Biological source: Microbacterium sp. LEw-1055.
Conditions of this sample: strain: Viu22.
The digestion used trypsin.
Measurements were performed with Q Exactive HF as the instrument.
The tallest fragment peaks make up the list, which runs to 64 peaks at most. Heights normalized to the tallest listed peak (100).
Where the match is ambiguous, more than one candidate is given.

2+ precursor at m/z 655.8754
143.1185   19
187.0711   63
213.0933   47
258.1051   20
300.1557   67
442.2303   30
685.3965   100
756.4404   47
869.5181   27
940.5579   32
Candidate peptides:
1. DALAALAPADRVK | 99%
Modified residues: none
Molecular formula: C57H99N17O18
Intensity explained: 81%
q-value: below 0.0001
Observed mass: 1309.736 Da
Residues the ladder does not order: D1-A2, P8-K13
Labelled peaks: 187.0711 (b2) | 300.1557 (b3) | 442.2303 (b5) | 685.3965 (y6) | 756.4404 (y7) | 869.5181 (y8) | 940.5579 (y9)